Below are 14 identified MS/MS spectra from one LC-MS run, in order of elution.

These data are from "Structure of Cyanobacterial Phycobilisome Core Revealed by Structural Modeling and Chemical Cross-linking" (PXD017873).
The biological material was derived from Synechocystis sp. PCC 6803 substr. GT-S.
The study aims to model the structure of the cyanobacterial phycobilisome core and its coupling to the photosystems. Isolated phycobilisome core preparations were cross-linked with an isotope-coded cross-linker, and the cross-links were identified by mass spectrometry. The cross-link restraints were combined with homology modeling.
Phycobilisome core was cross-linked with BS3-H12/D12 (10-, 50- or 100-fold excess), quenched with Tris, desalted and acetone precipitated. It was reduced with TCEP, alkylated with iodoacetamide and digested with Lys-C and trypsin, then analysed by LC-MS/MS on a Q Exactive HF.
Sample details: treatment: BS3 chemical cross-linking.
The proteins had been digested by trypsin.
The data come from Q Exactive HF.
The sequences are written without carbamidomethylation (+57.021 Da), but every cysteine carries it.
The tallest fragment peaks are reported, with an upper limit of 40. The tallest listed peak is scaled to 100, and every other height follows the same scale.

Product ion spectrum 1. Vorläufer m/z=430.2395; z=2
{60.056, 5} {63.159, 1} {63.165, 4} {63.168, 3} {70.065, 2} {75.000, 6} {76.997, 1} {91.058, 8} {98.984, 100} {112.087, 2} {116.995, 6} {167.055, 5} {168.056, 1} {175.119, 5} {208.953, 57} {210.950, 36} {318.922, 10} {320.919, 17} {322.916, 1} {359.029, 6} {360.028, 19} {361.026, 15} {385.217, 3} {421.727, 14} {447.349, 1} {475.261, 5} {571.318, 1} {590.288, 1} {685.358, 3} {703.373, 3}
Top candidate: RIDSVNR (confidence 0.90)
Elemental formula: C34H62N14O12
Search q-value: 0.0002
From protein: C-phycocyanin beta subunit (cpcB, Q54714)
What each peak is:
{60.056, 5}[none] {63.159, 1}[none] {63.165, 4}[none] {63.168, 3}[none] {70.065, 2}[none] {75.000, 6}[none] {76.997, 1}[none] {91.058, 8}[none] {98.984, 100}[none] {112.087, 2}[imm(R-NH3)] {116.995, 6}[none] {167.055, 5}[none] {168.056, 1}[none] {175.119, 5}[y1] {208.953, 57}[none] {210.950, 36}[none] {318.922, 10}[none] {320.919, 17}[none] {322.916, 1}[none] {359.029, 6}[none] {360.028, 19}[none] {361.026, 15}[none] {385.217, 3}[b3] {421.727, 14}[prec-NH3^2] {447.349, 1}[none] {475.261, 5}[y4] {571.318, 1}[b5] {590.288, 1}[y5] {685.358, 3}[b6] {703.373, 3}[y6]

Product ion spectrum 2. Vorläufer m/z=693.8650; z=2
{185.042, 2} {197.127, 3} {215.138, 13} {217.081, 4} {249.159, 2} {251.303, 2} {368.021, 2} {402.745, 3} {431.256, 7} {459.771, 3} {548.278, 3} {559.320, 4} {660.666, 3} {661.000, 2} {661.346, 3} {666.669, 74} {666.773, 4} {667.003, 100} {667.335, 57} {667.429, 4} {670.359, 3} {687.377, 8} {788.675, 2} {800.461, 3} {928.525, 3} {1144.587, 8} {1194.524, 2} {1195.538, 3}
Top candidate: EISEQIQQGQVK (confidence 0.90)
Elemental formula: C58H99N17O22
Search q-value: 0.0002
From protein: Slr6012 protein (slr6012, Q6YRT3)
What each peak is:
{185.042, 2}[none] {197.127, 3}[none] {215.138, 13}[a2] {217.081, 4}[none] {249.159, 2}[none] {251.303, 2}[none] {368.021, 2}[none] {402.745, 3}[none] {431.256, 7}[y4] {459.771, 3}[none] {548.278, 3}[none] {559.320, 4}[y5] {660.666, 3}[none] {661.000, 2}[none] {661.346, 3}[none] {666.669, 74}[none] {666.773, 4}[none] {667.003, 100}[none] {667.335, 57}[none] {667.429, 4}[none] {670.359, 3}[y6-NH3] {687.377, 8}[y6] {788.675, 2}[none] {800.461, 3}[y7] {928.525, 3}[y8] {1144.587, 8}[y10] {1194.524, 2}[none] {1195.538, 3}[none]

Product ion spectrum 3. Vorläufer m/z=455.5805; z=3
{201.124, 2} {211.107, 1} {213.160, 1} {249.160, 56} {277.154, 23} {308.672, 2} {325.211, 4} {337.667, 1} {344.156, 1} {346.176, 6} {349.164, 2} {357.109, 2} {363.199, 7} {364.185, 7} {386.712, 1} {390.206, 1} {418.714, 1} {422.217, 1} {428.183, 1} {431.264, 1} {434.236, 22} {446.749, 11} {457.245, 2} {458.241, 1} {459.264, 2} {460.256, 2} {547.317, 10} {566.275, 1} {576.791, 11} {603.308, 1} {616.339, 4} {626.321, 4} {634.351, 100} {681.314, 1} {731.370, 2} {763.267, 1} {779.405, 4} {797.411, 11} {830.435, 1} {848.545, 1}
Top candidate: LVAGGHVDAEQLR (confidence 0.90)
Elemental formula: C58H97N19O19
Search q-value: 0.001
From protein: General secretion pathway protein E (gspE, Q55155)
What each peak is:
{201.124, 2}[none] {211.107, 1}[none] {213.160, 1}[b2] {249.160, 56}[none] {277.154, 23}[none] {308.672, 2}[y5^2] {325.211, 4}[none] {337.667, 1}[none] {344.156, 1}[none] {346.176, 6}[none] {349.164, 2}[none] {357.109, 2}[none] {363.199, 7}[none] {364.185, 7}[none] {386.712, 1}[none] {390.206, 1}[none] {418.714, 1}[none] {422.217, 1}[none] {428.183, 1}[none] {431.264, 1}[none] {434.236, 22}[none] {446.749, 11}[none] {457.245, 2}[none] {458.241, 1}[none] {459.264, 2}[none] {460.256, 2}[none] {547.317, 10}[none] {566.275, 1}[none] {576.791, 11}[y11^2] {603.308, 1}[none] {616.339, 4}[y5] {626.321, 4}[y12^2] {634.351, 100}[none] {681.314, 1}[none] {731.370, 2}[y6] {763.267, 1}[none] {779.405, 4}[none] {797.411, 11}[none] {830.435, 1}[y7] {848.545, 1}[none]
Probably co-isolated: LYSIASTR [z=2] - 277.15 b2; 363.20 y3; 364.19 b3; 434.24 y4; 547.32 y5; 634.35 y6; 797.41 y7

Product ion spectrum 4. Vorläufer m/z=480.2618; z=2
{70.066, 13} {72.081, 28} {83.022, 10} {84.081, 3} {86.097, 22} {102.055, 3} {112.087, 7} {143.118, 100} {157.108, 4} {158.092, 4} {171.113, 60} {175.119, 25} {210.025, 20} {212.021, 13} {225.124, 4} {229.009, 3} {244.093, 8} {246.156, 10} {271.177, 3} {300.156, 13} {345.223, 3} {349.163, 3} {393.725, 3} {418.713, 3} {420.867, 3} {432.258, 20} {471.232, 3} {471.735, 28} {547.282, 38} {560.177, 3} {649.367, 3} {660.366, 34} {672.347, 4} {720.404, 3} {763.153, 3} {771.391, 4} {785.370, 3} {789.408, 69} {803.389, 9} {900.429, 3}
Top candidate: AVELDSVAR (confidence 0.99)
Elemental formula: C40H70N12O15
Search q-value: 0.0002
From protein: Photosystem II assembly factor Ycf39 (ycf39, P74429)
What each peak is:
{70.066, 13}[none] {72.081, 28}[imm(V)] {83.022, 10}[none] {84.081, 3}[none] {86.097, 22}[imm(L/I)] {102.055, 3}[imm(E)] {112.087, 7}[imm(R-NH3)] {143.118, 100}[a2] {157.108, 4}[y1-H2O] {158.092, 4}[y1-NH3] {171.113, 60}[b2] {175.119, 25}[y1] {210.025, 20}[none] {212.021, 13}[none] {225.124, 4}[none] {229.009, 3}[none] {244.093, 8}[none] {246.156, 10}[y2] {271.177, 3}[none] {300.156, 13}[b3] {345.223, 3}[y3] {349.163, 3}[none] {393.725, 3}[none] {418.713, 3}[none] {420.867, 3}[none] {432.258, 20}[y4] {471.232, 3}[none] {471.735, 28}[none] {547.282, 38}[y5] {560.177, 3}[none] {649.367, 3}[none] {660.366, 34}[y6] {672.347, 4}[none] {720.404, 3}[none] {763.153, 3}[none] {771.391, 4}[y7-H2O] {785.370, 3}[none] {789.408, 69}[y7] {803.389, 9}[none] {900.429, 3}[none]

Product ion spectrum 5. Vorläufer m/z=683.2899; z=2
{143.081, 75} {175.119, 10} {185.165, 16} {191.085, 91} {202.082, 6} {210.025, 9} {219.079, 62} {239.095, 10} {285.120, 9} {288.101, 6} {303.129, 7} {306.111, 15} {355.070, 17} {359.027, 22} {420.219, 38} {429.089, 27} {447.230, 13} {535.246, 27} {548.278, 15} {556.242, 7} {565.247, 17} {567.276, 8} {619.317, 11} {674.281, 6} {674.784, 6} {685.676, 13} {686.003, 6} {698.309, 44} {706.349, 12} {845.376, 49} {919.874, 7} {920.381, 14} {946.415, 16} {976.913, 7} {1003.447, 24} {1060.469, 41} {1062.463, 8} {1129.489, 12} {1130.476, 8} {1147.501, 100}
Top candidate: SMSGGTFYDSGTR (confidence 0.99)
Elemental formula: C56H84N16O22S
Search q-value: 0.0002
From protein: General secretion pathway protein G (hofG, P73704)
What each peak is:
{143.081, 75}[none] {175.119, 10}[y1] {185.165, 16}[none] {191.085, 91}[a2] {202.082, 6}[int(SGG)] {210.025, 9}[none] {219.079, 62}[b2] {239.095, 10}[none] {285.120, 9}[none] {288.101, 6}[b3-H2O] {303.129, 7}[int(SGGT)] {306.111, 15}[b3] {355.070, 17}[none] {359.027, 22}[none] {420.219, 38}[y4] {429.089, 27}[none] {447.230, 13}[none] {535.246, 27}[y5] {548.278, 15}[none] {556.242, 7}[none] {565.247, 17}[y11-H2O^2] {567.276, 8}[none] {619.317, 11}[none] {674.281, 6}[prec-H2O^2] {674.784, 6}[prec-H2O^2 iso1] {685.676, 13}[none] {686.003, 6}[none] {698.309, 44}[y6] {706.349, 12}[none] {845.376, 49}[y7] {919.874, 7}[none] {920.381, 14}[none] {946.415, 16}[none] {976.913, 7}[none] {1003.447, 24}[y9] {1060.469, 41}[y10] {1062.463, 8}[none] {1129.489, 12}[y11-H2O] {1130.476, 8}[y11-NH3] {1147.501, 100}[y11]

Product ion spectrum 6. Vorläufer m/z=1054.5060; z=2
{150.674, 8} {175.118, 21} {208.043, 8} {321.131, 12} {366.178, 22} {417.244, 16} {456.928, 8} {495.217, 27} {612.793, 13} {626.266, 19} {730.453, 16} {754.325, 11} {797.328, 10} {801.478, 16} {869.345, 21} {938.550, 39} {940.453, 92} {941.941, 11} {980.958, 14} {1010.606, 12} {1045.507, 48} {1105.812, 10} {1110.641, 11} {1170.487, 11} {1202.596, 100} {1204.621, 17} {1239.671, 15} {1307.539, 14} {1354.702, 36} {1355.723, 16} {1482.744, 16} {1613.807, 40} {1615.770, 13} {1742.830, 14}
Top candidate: IDHEMQDETAHASLLIER (confidence 0.99)
Elemental formula: C88H142N26O32S
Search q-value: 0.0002
From protein: Bacterial ferritin (bfrA, P24602)
What each peak is:
{150.674, 8}[none] {175.118, 21}[y1] {208.043, 8}[none] {321.131, 12}[none] {366.178, 22}[b3] {417.244, 16}[y3] {456.928, 8}[none] {495.217, 27}[b4] {612.793, 13}[none] {626.266, 19}[b5] {730.453, 16}[y6] {754.325, 11}[b6] {797.328, 10}[none] {801.478, 16}[y7] {869.345, 21}[b7] {938.550, 39}[y8] {940.453, 92}[y16^2] {941.941, 11}[none] {980.958, 14}[none] {1010.606, 12}[none] {1045.507, 48}[prec-H2O^2] {1105.812, 10}[none] {1110.641, 11}[y10] {1170.487, 11}[b10] {1202.596, 100}[none] {1204.621, 17}[none] {1239.671, 15}[y11] {1307.539, 14}[b11] {1354.702, 36}[y12] {1355.723, 16}[none] {1482.744, 16}[y13] {1613.807, 40}[y14] {1615.770, 13}[none] {1742.830, 14}[y15]

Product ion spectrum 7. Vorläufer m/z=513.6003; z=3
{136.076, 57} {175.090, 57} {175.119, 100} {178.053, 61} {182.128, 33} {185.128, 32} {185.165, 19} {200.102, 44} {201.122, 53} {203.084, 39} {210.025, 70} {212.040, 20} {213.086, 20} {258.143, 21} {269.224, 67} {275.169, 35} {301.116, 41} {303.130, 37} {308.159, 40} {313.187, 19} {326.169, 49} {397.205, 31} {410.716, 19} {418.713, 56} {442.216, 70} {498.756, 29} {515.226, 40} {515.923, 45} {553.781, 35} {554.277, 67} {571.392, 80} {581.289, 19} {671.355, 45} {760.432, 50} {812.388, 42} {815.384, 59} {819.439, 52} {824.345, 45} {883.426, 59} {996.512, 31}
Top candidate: ETLAQIAADVHDQK (confidence 0.90)
Elemental formula: C65H107N19O24
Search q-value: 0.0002
From protein: Slr0909 protein (slr0909, Q55375)
What each peak is:
{136.076, 57}[none] {175.090, 57}[none] {175.119, 100}[none] {178.053, 61}[none] {182.128, 33}[none] {185.128, 32}[none] {185.165, 19}[none] {200.102, 44}[none] {201.122, 53}[none] {203.084, 39}[none] {210.025, 70}[none] {212.040, 20}[none] {213.086, 20}[b2-H2O] {258.143, 21}[y2-NH3] {269.224, 67}[none] {275.169, 35}[y2] {301.116, 41}[none] {303.130, 37}[none] {308.159, 40}[none] {313.187, 19}[int(LAQ)] {326.169, 49}[b3-H2O] {397.205, 31}[b4-H2O] {410.716, 19}[none] {418.713, 56}[none] {442.216, 70}[y8^2] {498.756, 29}[y9^2] {515.226, 40}[none] {515.923, 45}[none] {553.781, 35}[y10-H2O^2] {554.277, 67}[y10-NH3^2] {571.392, 80}[none] {581.289, 19}[none] {671.355, 45}[none] {760.432, 50}[none] {812.388, 42}[y7] {815.384, 59}[none] {819.439, 52}[none] {824.345, 45}[none] {883.426, 59}[y8] {996.512, 31}[y9]

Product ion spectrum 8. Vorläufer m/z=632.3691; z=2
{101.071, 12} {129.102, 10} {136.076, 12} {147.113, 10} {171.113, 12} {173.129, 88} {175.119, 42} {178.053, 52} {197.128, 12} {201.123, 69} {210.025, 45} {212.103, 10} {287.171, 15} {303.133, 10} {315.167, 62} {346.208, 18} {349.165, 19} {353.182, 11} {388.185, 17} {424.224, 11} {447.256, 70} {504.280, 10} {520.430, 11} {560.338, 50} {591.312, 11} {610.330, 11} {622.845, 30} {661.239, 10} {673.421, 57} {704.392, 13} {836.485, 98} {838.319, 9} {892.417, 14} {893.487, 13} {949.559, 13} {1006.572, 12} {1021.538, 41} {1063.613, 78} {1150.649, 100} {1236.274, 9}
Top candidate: ISGGLYIITAQK (confidence 0.99)
Elemental formula: C58H98N14O17
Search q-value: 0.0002
From protein: Diflavin flavoprotein A 1 (dfa1, Q55393)
What each peak is:
{101.071, 12}[imm(Q)] {129.102, 10}[y1-H2O] {136.076, 12}[imm(Y)] {147.113, 10}[y1] {171.113, 12}[int(GL)] {173.129, 88}[a2] {175.119, 42}[none] {178.053, 52}[none] {197.128, 12}[none] {201.123, 69}[b2] {210.025, 45}[none] {212.103, 10}[none] {287.171, 15}[a4] {303.133, 10}[none] {315.167, 62}[b4] {346.208, 18}[y3] {349.165, 19}[none] {353.182, 11}[none] {388.185, 17}[none] {424.224, 11}[none] {447.256, 70}[y4] {504.280, 10}[none] {520.430, 11}[none] {560.338, 50}[y5] {591.312, 11}[b6] {610.330, 11}[none] {622.845, 30}[none] {661.239, 10}[none] {673.421, 57}[y6] {704.392, 13}[b7] {836.485, 98}[y7] {838.319, 9}[none] {892.417, 14}[none] {893.487, 13}[none] {949.559, 13}[y8] {1006.572, 12}[none] {1021.538, 41}[none] {1063.613, 78}[y10] {1150.649, 100}[y11] {1236.274, 9}[none]

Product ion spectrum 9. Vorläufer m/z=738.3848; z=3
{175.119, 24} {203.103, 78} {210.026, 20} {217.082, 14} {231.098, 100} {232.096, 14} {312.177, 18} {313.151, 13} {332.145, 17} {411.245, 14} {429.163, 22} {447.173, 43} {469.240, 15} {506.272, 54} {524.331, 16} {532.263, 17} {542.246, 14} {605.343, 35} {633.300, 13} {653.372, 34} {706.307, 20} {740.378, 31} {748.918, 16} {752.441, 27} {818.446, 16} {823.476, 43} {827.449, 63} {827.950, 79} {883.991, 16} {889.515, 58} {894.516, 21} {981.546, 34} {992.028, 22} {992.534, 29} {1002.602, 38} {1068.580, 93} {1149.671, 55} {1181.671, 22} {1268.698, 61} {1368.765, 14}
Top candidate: TETDIGTGAVSISSAAVELVHR (confidence 0.99)
Elemental formula: C93H157N27O35
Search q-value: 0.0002
From protein: Glutamyl-tRNA reductase (hemA, P28463)
What each peak is:
{175.119, 24}[y1] {203.103, 78}[a2] {210.026, 20}[none] {217.082, 14}[int(TD)] {231.098, 100}[b2] {232.096, 14}[none] {312.177, 18}[y2] {313.151, 13}[none] {332.145, 17}[b3] {411.245, 14}[y3] {429.163, 22}[b4-H2O] {447.173, 43}[b4] {469.240, 15}[none] {506.272, 54}[none] {524.331, 16}[y4] {532.263, 17}[none] {542.246, 14}[b5-H2O] {605.343, 35}[none] {633.300, 13}[none] {653.372, 34}[y5] {706.307, 20}[none] {740.378, 31}[none] {748.918, 16}[none] {752.441, 27}[y6] {818.446, 16}[y17-H2O^2] {823.476, 43}[y7] {827.449, 63}[y17^2] {827.950, 79}[y17^2 iso1] {883.991, 16}[y18^2] {889.515, 58}[none] {894.516, 21}[y8] {981.546, 34}[y9] {992.028, 22}[y20^2] {992.534, 29}[y20^2 iso1] {1002.602, 38}[none] {1068.580, 93}[y10] {1149.671, 55}[none] {1181.671, 22}[y11] {1268.698, 61}[y12] {1368.765, 14}[none]

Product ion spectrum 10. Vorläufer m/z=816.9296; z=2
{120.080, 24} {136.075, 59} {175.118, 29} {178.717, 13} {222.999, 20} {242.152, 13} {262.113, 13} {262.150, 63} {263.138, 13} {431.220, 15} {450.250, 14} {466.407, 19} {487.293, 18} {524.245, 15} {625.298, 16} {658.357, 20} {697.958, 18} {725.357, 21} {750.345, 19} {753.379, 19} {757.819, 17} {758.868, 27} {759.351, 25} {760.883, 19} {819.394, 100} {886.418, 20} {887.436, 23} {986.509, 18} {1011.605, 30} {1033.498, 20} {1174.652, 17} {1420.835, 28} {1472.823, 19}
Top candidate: IPLYLFGHPAFDSR (confidence 0.90)
Elemental formula: C79H113N19O19
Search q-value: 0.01
From protein: Glycogen synthase 1 (glgA1, P74521)
What each peak is:
{120.080, 24}[imm(F)] {136.075, 59}[imm(Y)] {175.118, 29}[y1] {178.717, 13}[none] {222.999, 20}[none] {242.152, 13}[none] {262.113, 13}[none] {262.150, 63}[y2] {263.138, 13}[none] {431.220, 15}[none] {450.250, 14}[none] {466.407, 19}[none] {487.293, 18}[b4] {524.245, 15}[y4] {625.298, 16}[none] {658.357, 20}[none] {697.958, 18}[none] {725.357, 21}[none] {750.345, 19}[none] {753.379, 19}[none] {757.819, 17}[none] {758.868, 27}[none] {759.351, 25}[none] {760.883, 19}[none] {819.394, 100}[none] {886.418, 20}[y8] {887.436, 23}[none] {986.509, 18}[none] {1011.605, 30}[none] {1033.498, 20}[y9] {1174.652, 17}[none] {1420.835, 28}[none] {1472.823, 19}[none]

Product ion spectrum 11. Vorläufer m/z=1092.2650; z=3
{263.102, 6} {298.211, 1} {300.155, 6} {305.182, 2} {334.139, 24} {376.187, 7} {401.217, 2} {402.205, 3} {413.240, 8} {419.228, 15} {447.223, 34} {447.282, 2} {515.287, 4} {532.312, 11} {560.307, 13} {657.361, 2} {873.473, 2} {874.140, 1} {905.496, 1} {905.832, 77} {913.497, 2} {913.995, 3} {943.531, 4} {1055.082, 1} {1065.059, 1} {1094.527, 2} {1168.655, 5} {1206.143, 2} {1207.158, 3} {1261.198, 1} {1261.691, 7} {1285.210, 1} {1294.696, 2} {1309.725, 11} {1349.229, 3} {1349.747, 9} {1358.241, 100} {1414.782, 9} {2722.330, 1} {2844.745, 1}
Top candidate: FDAILPPGQGGILAVGASRPQVVANEEGLIGTK (confidence 0.90)
Elemental formula: C146H240N40O45
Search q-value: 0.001
From protein: Dihydrolipoamide acetyltransferase component of pyruvate dehydrogenase complex (odhB, P74510)
What each peak is:
{263.102, 6}[b2] {298.211, 1}[int(AIL)] {300.155, 6}[int(DAI)] {305.182, 2}[y3] {334.139, 24}[b3] {376.187, 7}[none] {401.217, 2}[none] {402.205, 3}[none] {413.240, 8}[int(DAIL)] {419.228, 15}[a4] {447.223, 34}[b4] {447.282, 2}[none] {515.287, 4}[none] {532.312, 11}[a5] {560.307, 13}[b5] {657.361, 2}[b6] {873.473, 2}[none] {874.140, 1}[none] {905.496, 1}[none] {905.832, 77}[none] {913.497, 2}[y18^2] {913.995, 3}[y18^2 iso1] {943.531, 4}[none] {1055.082, 1}[y21^2] {1065.059, 1}[none] {1094.527, 2}[none] {1168.655, 5}[y24^2] {1206.143, 2}[none] {1207.158, 3}[none] {1261.198, 1}[y26^2] {1261.691, 7}[b13-H2O] {1285.210, 1}[none] {1294.696, 2}[none] {1309.725, 11}[y27^2] {1349.229, 3}[y28-H2O^2] {1349.747, 9}[none] {1358.241, 100}[y28^2] {1414.782, 9}[y29^2] {2722.330, 1}[none] {2844.745, 1}[none]

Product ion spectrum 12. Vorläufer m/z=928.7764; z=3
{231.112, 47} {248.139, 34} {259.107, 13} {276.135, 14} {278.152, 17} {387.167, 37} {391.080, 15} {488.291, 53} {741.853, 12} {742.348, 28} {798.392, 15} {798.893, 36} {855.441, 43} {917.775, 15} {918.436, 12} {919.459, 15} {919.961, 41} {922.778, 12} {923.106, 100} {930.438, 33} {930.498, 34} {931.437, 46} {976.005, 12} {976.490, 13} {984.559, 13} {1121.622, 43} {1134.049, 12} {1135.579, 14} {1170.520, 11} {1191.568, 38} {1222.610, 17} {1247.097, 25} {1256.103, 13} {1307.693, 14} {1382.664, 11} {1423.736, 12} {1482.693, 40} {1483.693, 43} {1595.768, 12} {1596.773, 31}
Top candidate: QFQDSNNLEIITCGATHGYFPLMK (confidence 0.90)
Elemental formula: C123H186N32O38S2
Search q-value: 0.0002
From protein: Sll0735 protein (sll0735, P74630)
What each peak is:
{231.112, 47}[none] {248.139, 34}[a2] {259.107, 13}[b2-NH3] {276.135, 14}[b2] {278.152, 17}[y2] {387.167, 37}[b3-NH3] {391.080, 15}[none] {488.291, 53}[y4] {741.853, 12}[y13^2] {742.348, 28}[none] {798.392, 15}[y14^2] {798.893, 36}[none] {855.441, 43}[y7] {917.775, 15}[none] {918.436, 12}[none] {919.459, 15}[y16^2] {919.961, 41}[none] {922.778, 12}[prec-H2O^3] {923.106, 100}[prec-NH3^3] {930.438, 33}[none] {930.498, 34}[none] {931.437, 46}[none] {976.005, 12}[y17^2] {976.490, 13}[none] {984.559, 13}[none] {1121.622, 43}[none] {1134.049, 12}[none] {1135.579, 14}[none] {1170.520, 11}[none] {1191.568, 38}[none] {1222.610, 17}[none] {1247.097, 25}[none] {1256.103, 13}[none] {1307.693, 14}[none] {1382.664, 11}[none] {1423.736, 12}[none] {1482.693, 40}[y13] {1483.693, 43}[y13 iso1] {1595.768, 12}[y14] {1596.773, 31}[none]

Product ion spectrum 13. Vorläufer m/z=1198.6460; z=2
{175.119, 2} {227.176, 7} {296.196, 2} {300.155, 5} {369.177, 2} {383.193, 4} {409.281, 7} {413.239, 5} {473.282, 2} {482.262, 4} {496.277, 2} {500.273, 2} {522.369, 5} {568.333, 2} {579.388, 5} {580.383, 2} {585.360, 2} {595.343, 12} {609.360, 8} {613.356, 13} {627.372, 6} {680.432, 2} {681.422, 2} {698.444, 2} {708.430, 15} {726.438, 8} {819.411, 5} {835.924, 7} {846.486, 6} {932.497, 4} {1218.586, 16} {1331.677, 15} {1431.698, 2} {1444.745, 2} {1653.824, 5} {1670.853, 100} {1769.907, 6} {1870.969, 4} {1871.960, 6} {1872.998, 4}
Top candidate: LLIGETVPEILGNDLTMNQGIR (confidence 0.99)
Elemental formula: C104H178N28O34S
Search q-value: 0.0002
From protein: Bacterioferritin BfrB (bfrB, P73287)
What each peak is:
{175.119, 2}[y1] {227.176, 7}[b2] {296.196, 2}[none] {300.155, 5}[int(IGE)] {369.177, 2}[none] {383.193, 4}[none] {409.281, 7}[none] {413.239, 5}[int(LIGE)] {473.282, 2}[y4] {482.262, 4}[none] {496.277, 2}[none] {500.273, 2}[none] {522.369, 5}[none] {568.333, 2}[none] {579.388, 5}[none] {580.383, 2}[none] {585.360, 2}[none] {595.343, 12}[none] {609.360, 8}[b6-H2O] {613.356, 13}[none] {627.372, 6}[b6] {680.432, 2}[none] {681.422, 2}[none] {698.444, 2}[a7] {708.430, 15}[b7-H2O] {726.438, 8}[b7] {819.411, 5}[y7] {835.924, 7}[y15^2] {846.486, 6}[none] {932.497, 4}[y8] {1218.586, 16}[y11] {1331.677, 15}[y12] {1431.698, 2}[none] {1444.745, 2}[y13] {1653.824, 5}[y15-NH3] {1670.853, 100}[y15] {1769.907, 6}[y16] {1870.969, 4}[y17] {1871.960, 6}[y17 iso1] {1872.998, 4}[none]

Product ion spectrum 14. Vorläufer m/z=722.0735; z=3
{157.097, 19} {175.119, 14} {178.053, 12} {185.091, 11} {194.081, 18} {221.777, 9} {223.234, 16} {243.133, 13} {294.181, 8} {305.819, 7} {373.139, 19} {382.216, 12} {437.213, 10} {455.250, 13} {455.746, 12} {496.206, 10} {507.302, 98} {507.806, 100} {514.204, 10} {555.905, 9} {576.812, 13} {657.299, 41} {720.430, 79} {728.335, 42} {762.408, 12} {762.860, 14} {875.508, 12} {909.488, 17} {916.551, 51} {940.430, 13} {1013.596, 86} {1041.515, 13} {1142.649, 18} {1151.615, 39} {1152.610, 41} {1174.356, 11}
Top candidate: SPIDLVHFIEPPVPSLIYK (confidence 0.90)
Elemental formula: C105H162N22O27
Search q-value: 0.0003
From protein: Slr0907 protein (slr0907, Q55374)
What each peak is:
{157.097, 19}[a2] {175.119, 14}[none] {178.053, 12}[none] {185.091, 11}[b2] {194.081, 18}[none] {221.777, 9}[none] {223.234, 16}[none] {243.133, 13}[int(IE)] {294.181, 8}[int(PPV)] {305.819, 7}[none] {373.139, 19}[none] {382.216, 12}[none] {437.213, 10}[none] {455.250, 13}[b8^2] {455.746, 12}[none] {496.206, 10}[none] {507.302, 98}[y9^2] {507.806, 100}[y9^2 iso1] {514.204, 10}[none] {555.905, 9}[none] {576.812, 13}[none] {657.299, 41}[none] {720.430, 79}[y6] {728.335, 42}[none] {762.408, 12}[b7] {762.860, 14}[none] {875.508, 12}[none] {909.488, 17}[b8] {916.551, 51}[y8] {940.430, 13}[none] {1013.596, 86}[y9] {1041.515, 13}[none] {1142.649, 18}[y10] {1151.615, 39}[b10] {1152.610, 41}[b10 iso1] {1174.356, 11}[none]